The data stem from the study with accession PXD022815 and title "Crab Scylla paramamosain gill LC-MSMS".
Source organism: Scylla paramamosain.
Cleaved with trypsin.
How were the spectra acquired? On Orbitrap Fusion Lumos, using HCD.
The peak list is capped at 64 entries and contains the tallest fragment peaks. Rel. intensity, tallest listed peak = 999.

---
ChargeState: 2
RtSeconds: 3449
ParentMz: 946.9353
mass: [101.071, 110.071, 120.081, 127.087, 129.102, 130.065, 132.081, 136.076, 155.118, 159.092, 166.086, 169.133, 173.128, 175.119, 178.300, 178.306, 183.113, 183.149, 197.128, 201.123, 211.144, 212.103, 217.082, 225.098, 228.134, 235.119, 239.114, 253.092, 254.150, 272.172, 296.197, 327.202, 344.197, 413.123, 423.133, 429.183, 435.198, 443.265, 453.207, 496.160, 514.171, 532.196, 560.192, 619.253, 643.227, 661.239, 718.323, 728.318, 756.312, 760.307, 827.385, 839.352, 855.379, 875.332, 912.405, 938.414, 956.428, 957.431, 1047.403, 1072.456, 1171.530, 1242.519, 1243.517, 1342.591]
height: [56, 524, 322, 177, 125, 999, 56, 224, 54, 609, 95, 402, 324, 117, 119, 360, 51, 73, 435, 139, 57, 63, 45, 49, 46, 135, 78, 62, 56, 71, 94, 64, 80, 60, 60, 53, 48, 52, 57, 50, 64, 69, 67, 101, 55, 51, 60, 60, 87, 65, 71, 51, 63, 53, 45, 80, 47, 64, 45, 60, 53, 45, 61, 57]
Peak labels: 166.086 = y1+ +F, 197.128 = b2+ +VP, 296.197 = b3+ +V, 443.265 = b4+ +F, 718.323 = b6+ +C[Carbamidomethyl]D, 855.379 = b7+ +H, 956.428 = b8+ +T, 169.133 = a2+, 827.385 = a7+, 938.414 = precursor-NH3++, 344.197 = internal PVF, 413.123 = internal C[Carbamidomethyl]DH, 423.133 = internal FC[Carbamidomethyl]D, 453.207 = internal DHTV, 514.171 = internal C[Carbamidomethyl]DHT, 560.192 = internal FC[Carbamidomethyl]DH, 619.253 = internal PVFC[Carbamidomethyl]D, 756.312 = internal PVFC[Carbamidomethyl]DH, 110.071 = imm H, 120.081 = imm F, 159.092 = imm W
Potential peptides: {"VPVFC[Carbamidomethyl]DHTVDGGGWTVF": 0.80}
Observed mass: 1891.856 Da